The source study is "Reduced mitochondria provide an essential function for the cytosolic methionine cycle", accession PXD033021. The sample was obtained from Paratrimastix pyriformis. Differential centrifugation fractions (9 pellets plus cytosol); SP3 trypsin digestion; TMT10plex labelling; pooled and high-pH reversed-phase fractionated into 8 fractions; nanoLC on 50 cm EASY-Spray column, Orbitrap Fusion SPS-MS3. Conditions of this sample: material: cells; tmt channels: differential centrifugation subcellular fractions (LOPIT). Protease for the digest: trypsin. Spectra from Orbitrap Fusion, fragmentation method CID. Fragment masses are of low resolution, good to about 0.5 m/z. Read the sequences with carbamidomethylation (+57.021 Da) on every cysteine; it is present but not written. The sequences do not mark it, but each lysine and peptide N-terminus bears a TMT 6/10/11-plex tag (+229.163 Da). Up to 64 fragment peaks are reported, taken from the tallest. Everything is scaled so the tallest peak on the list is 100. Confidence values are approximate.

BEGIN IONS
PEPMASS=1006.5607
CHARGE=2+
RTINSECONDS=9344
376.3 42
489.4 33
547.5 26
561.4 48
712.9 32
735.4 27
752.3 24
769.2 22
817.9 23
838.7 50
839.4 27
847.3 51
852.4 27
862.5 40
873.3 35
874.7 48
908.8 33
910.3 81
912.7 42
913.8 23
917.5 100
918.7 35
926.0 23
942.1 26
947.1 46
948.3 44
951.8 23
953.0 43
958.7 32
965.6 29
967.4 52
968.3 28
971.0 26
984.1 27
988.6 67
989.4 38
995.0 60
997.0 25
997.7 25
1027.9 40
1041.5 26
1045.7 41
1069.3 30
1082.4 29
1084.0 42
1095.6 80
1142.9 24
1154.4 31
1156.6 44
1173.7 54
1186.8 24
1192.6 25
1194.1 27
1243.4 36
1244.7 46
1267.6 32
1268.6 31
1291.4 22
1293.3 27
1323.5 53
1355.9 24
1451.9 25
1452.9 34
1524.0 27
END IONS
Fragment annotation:
376.3,y1
489.4,y2
917.5,y6
1045.7,y7
1173.7,y8
1451.9,y10
561.4,b3
839.4,b5
967.4,b6
1095.6,b7
1192.6,b8
1323.5,b9
1524.0,b11
997.7,parent-H2O++
968.3,b6 13C
Proposed sequence: FLAMFQQPMEALK
Assignment confidence: 99%
Mods: only the fixed ones | Chemical formula: C88[13C]8H152N18[15N]2O22S2 | Calculated mass: 2011.1041 Da | Matched intensity: 28% | Backbone bonds with an ion: 8 of 12 | Source protein: Uncharacterized protein (PAPYR_10142, A0ABQ8UCF4) | Location: 555-567 | Measured neutral mass: 2011.107 Da | Order not fixed by the main ion series: F1-A3, M4-F5, E10-A11